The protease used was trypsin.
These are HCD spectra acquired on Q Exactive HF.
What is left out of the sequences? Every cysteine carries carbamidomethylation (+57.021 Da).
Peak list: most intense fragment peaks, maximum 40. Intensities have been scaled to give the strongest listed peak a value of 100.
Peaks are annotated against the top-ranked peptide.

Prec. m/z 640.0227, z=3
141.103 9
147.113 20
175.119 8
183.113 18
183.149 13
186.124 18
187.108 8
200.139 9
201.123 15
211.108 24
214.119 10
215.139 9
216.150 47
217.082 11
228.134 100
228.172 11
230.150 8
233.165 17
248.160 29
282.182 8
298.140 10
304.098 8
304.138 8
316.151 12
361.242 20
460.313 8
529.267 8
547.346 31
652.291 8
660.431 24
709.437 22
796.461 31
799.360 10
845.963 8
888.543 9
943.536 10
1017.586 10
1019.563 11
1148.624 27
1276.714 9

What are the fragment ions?
mz,ion
147.113,y1+ +K
248.160,y2+ +T
361.242,y3+ +L
460.313,y4+ +V
547.346,y5+ +S
660.431,y6+ +L
888.543,y8+ +DI
1017.586,y9+ +E
1148.624,y10+ +M
1276.714,y11+ +K
845.963,y15++
228.134,b2+ +IN
230.150,y2-H2O+
211.108,b2-NH3+
200.139,a2+
183.113,internal-LS-H2O
186.124,internal-NV-CO
187.108,internal-VS
201.123,internal-LS
214.119,internal-NV
215.139,internal-LT
217.082,internal-SE
228.172,internal-VK
298.140,internal-VSE-H2O
316.151,internal-VSE

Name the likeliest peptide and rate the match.
1) INVSEVKMEDILSVLTK: confident

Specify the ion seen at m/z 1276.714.
Identity of m/z 1276.714: y11+ - the last 11 residues (KMEDILSVLTK), charge 1+.

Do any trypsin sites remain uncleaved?
Total missed: 1 (after K7).

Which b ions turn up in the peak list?
b2.

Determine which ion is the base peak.
Ion: b2+. m/z: 228.134. Corresponds to the first 2 residues (IN), charge 1+.